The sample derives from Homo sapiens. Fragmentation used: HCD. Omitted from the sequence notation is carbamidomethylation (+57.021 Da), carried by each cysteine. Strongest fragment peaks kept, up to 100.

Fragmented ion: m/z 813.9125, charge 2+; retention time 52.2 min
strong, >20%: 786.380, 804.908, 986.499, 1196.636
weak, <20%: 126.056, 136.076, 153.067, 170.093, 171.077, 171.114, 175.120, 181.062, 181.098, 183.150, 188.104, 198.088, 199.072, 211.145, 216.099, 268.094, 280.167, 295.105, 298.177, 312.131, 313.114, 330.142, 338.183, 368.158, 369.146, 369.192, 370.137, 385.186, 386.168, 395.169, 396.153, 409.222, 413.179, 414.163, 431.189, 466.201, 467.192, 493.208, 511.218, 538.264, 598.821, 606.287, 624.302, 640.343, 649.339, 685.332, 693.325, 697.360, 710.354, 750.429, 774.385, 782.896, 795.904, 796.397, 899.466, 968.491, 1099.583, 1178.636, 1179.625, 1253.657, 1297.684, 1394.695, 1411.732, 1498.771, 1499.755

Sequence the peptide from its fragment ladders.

The precursor at m/z 813.9125 with charge 2+ has a neutral mass of 1625.810 Da.

Reading from the C-terminal end, the y series starts at water plus a proton (19.018):
y1 175.120: +156.102 = R
y2 338.183: +163.063 = Y
y3 409.222: +71.039 = A
y4 538.264: +129.042 = E
y5 685.332: +147.068 = F
y6 786.380: +101.048 = T
y7 899.466: +113.086 = L/I
y8 986.499: +87.033 = S
y9 1099.583: +113.084 = L/I
y10 1196.636: +97.053 = P
y11 1297.684: +101.048 = T
y12 1411.732: +114.048 = N
y13 1498.771: +87.039 = S
End of the y ladder to MH+: 128.05 = Q

b ladder (N-terminus first), start = proton (1.007):
b2 216.099: +215.092 = perhaps N + T, or Q + S (order unknown)
b3 330.142: +114.043 = N
b4 431.189: +101.047 = T

Peptide matched to the spectrum: QSNTPLSLTFEAYR, computed mass 1625.805 Da. Telling L from I takes more than these masses.

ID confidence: firm, 99%
Labelled peaks: 1196.636 [y(10)], 986.499 [y(8)], 804.908 [p-18^2], 786.380 [y(6)], 414.163 [b(4)-17], 216.099 [b(2)], 899.466 [y(7)], 685.332 [y(5)], 1099.583 [y(9)], 198.088 [b(2)-18], 1411.732 [y(12)], 409.222 [y(3)], 1297.684 [y(11)], 413.179 [b(4)-18], 313.114 [b(3)-17], 431.189 [b(4)], 598.821 [y(10)^2], 312.131 [b(3)-18], 188.104 [a(2)], 538.264 [y(4)], 183.150 [PL-28 internal], 199.072 [b(2)-17], 175.120 [y(1)], 330.142 [b(3)], 697.360 [y(12)-18^2], 338.183 [y(2)], 298.177 [PLS internal], 1178.636 [y(10)-18], 211.145 [PL internal], 624.302 [b(6)-17], 640.343 [y(11)-18^2], 280.167 [PLS-18 internal], 136.076 [immonium Y], 968.491 [y(8)-18], 511.218 [b(5)-17], 1394.695 [y(12)-17], 710.354 [b(7)-18], 1498.771 [y(13)], 649.339 [y(11)^2]